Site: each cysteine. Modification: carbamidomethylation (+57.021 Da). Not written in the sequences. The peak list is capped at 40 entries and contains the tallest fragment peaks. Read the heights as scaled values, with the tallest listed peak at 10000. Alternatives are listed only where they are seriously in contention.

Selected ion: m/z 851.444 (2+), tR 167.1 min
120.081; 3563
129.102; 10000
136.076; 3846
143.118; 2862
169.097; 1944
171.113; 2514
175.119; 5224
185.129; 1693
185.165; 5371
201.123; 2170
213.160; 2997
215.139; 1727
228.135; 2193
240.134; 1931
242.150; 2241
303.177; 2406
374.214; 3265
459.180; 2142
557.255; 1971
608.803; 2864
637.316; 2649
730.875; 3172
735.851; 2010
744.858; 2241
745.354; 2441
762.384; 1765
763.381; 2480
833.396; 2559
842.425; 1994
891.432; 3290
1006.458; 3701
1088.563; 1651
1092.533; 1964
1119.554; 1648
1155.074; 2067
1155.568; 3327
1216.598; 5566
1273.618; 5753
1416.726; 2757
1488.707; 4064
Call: VAAPASLDTLCIN(deam)SIR (confidence 45%)
Interpreted peaks:
a2 143.12
b2 171.11
y1 175.12
int. AAP 240.13
b3 242.15
y13 2+ 730.88
y6 763.38
y9 1092.53

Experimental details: Sample conditions: organism: Synechococcus; treatment: cyanophage infection. The peptides result from digestion with trypsin. Recorded with HCD fragmentation (instrument: Q Exactive).